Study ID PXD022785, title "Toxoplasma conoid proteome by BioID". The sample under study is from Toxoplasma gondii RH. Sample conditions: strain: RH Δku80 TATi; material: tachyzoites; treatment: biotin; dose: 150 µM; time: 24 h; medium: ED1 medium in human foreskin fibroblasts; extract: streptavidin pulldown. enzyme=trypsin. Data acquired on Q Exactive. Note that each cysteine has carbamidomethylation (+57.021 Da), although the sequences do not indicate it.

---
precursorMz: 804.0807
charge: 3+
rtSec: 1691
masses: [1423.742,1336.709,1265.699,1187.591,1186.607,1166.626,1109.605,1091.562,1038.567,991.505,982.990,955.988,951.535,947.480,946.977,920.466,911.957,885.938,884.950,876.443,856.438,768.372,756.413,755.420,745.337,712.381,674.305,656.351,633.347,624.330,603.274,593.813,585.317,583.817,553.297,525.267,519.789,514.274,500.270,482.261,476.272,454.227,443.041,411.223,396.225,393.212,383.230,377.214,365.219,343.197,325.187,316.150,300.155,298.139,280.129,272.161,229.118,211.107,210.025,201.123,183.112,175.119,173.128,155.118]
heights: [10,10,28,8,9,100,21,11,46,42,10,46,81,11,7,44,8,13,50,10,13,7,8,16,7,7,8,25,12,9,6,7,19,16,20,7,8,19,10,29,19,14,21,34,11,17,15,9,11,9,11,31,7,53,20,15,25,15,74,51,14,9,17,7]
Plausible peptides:
- EVSIAAAGSNSSAVGASPVVAAHTTR (confidence 99%)
Mods: none | Explained intensity: 74% | Cleavages seen: 18 of 25 | Precursor neutral mass: 2409.220 Da | Residues the ladder does not order: E1-V2, S9-S11, S12-A13, P18-V19
Fragment annotation:
- 175.119: y1
- 377.214: y3
- 514.274: y4
- 656.351: y6
- 755.420: y7
- 951.535: y9
- 476.272: y9++
- 1038.567: y10
- 519.789: y10++
- 1109.605: y11
- 1166.626: y12
- 583.817: y12++
- 1265.699: y13
- 633.347: y13++
- 712.381: y15++
- 856.438: y18++
- 884.950: y19++
- 920.466: y20++
- 955.988: y21++
- 991.505: y22++
- 1091.562: y24++
- 229.118: b2
- 316.150: b3
- 500.270: b5
- 876.443: y19-NH3++
- 911.957: y20-NH3++
- 946.977: y21-H2O++
- 947.480: y21-NH3++
- 982.990: y22-NH3++
- 211.107: b2-H2O
- 298.139: b3-H2O
- 411.223: b4-H2O
- 482.261: b5-H2O
- 553.297: b6-H2O
- 624.330: b7-H2O
- 201.123: a2
- 272.161: int(SIA)
- 343.197: int(SIAA)
- 383.230: int(SPVV)